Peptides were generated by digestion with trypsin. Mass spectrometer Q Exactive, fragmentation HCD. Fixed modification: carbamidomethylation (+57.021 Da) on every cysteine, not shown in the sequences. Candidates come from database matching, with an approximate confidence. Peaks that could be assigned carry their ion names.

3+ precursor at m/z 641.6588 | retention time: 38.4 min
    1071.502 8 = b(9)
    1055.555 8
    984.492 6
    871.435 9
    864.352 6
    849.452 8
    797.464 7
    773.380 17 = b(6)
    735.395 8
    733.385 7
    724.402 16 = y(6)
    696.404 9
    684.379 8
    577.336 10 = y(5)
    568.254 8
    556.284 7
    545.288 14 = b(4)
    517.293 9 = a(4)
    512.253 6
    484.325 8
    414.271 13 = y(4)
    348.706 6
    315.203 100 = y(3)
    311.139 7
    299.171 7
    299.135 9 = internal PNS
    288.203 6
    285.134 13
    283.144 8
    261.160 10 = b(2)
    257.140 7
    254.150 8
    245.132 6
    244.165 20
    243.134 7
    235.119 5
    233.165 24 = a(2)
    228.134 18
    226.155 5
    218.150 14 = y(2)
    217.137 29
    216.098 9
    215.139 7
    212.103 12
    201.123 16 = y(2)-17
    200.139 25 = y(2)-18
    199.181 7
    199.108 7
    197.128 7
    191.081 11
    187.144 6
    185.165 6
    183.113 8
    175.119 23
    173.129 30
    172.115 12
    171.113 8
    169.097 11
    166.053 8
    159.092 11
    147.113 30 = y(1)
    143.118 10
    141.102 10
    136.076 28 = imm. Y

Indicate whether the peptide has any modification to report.
Nope.

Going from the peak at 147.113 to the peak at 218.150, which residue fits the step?
The peaks are 71.037 apart, matching alanine (A) with residue mass 71.037.

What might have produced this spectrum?
* LFFHPMPNSQFYVPAK [high]

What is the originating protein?
DUF2971 domain-containing protein (VSAL_I0027, B6ENY0), residues 186 to 201.

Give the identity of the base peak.
Identity of m/z 315.203: y(3) - the last 3 residues (PAK), charge 1+.